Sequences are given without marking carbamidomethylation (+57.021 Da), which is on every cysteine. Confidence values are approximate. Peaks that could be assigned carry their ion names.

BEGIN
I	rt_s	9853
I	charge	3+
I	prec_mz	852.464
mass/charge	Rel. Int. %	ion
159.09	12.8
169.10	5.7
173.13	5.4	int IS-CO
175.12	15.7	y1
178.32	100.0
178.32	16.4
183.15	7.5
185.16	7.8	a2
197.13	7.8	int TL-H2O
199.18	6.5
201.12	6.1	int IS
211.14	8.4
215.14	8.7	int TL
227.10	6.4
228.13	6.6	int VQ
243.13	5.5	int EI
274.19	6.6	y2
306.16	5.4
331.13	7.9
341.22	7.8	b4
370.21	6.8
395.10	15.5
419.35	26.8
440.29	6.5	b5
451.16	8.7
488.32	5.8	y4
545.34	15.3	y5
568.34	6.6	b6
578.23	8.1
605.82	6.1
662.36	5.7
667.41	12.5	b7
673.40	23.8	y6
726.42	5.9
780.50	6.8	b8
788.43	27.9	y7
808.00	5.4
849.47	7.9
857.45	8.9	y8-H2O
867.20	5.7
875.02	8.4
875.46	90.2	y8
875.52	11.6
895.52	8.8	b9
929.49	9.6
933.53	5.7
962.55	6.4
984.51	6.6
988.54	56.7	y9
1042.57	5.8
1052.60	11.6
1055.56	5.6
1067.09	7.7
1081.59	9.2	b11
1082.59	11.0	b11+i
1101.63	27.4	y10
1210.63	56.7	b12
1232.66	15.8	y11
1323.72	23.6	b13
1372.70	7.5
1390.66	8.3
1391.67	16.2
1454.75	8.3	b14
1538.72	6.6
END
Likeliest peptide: LVGAVQVLDGEEIMLISDQGTLVR (99%)
Theoretical neutral mass: 2554.3676 Da
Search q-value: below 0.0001
Precursor neutral mass: 2554.370 Da

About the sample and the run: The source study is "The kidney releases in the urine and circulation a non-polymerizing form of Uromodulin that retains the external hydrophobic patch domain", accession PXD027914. Recorded for this sample: organism: Homo sapiens; method: Orbitrap Fusion Lumos, trypsin digest, EThcD. The protein sample was treated with trypsin for digestion. The fragments were produced by HCD.